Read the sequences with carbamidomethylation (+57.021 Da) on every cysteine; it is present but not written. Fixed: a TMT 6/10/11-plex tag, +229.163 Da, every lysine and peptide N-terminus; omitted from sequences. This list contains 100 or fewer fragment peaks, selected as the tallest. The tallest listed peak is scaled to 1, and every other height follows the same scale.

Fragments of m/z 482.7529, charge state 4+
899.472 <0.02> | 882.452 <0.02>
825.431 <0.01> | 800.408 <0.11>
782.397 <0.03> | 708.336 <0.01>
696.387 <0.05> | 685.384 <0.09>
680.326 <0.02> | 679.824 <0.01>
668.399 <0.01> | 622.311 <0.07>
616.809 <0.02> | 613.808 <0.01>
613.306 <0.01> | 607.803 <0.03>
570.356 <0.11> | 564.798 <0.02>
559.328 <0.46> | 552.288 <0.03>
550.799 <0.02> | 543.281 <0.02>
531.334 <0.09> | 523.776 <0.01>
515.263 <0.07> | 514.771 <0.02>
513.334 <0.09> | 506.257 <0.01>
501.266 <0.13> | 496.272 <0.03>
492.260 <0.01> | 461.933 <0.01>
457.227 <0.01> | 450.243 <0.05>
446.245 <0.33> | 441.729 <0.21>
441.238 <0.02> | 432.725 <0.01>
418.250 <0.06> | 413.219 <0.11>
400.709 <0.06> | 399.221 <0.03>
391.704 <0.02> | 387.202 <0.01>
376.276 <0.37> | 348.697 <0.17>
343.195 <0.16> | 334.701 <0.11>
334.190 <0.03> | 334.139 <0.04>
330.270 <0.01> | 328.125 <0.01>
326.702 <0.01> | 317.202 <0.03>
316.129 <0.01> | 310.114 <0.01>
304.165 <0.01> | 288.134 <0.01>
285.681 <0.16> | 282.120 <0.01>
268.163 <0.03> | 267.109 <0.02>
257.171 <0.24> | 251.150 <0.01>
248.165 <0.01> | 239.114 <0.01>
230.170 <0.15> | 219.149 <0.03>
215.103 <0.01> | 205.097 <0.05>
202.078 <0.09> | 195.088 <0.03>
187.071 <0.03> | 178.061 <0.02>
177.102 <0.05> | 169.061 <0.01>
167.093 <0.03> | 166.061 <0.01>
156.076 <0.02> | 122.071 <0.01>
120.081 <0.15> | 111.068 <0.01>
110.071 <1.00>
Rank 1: SELHEGFVDN[Deamidated]GHK [near certain]
Monoisotopic mass: 1926.9841 Da
Precursor error: -0.9 ppm
Cleavages seen: 12 of 12
Explained peaks: immonium H at 110.071 | immonium F at 120.081 | int. GH-CO at 167.093 | int. EG-H2O at 169.061 | int. GF-CO at 177.102 | int. EG at 187.071 | int. GH at 195.088 | int. GF at 205.097 | int. VD at 215.103 | cleaved tag at 230.170 | int. HE-CO at 239.114 | int. LH at 251.150 | y2^2 at 257.171 | int. HE at 267.109 | y3^2 at 285.681 | int. GFV at 304.165 | int. N[Deamidated]GH at 310.114 | int. EGF-H2O at 316.129 | b1 at 317.202 | int. EGF at 334.139 | y4^2 at 343.195 | b4^2 at 348.697 | y1 at 376.276 | y5-H2O^2 at 391.704 | y5^2 at 400.709 | b5^2 at 413.219 | a2 at 418.250 | b6-H2O^2 at 432.725 | y6-H2O^2 at 441.238 | b6^2 at 441.729 | b2 at 446.245 | y6^2 at 450.243 | y10^3 at 457.227 | b7-H2O^2 at 506.257 | y2 at 513.334 | y7-H2O^2 at 514.771 | b7^2 at 515.263 | y7^2 at 523.776 | a3 at 531.334 | y8-H2O^2 at 543.281 | y8^2 at 552.288 | b3 at 559.328 | b8^2 at 564.798 | y3 at 570.356 | y9-H2O^2 at 607.803 | b9-H2O^2 at 613.306 | b9-H2O^2 isotope at 613.808 | y9^2 at 616.809 | b9^2 at 622.311 | b10^2 at 679.824 | b10^2 isotope at 680.326 | y4 at 685.384 | b4 at 696.387 | b11^2 at 708.336 | y5-H2O at 782.397 | y5 at 800.408 | b5 at 825.431 | b6 at 882.452 | y6 at 899.472

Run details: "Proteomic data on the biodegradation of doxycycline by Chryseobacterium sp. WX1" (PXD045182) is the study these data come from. This sample is of Chryseobacterium sp. P567 origin. Experimental condition: strain: WX1; material: cells; time: 24 h; medium: doxycycline degradation medium. The enzyme used for digestion was trypsin. Fragmentation by HCD; spectra measured on Orbitrap Exploris 480.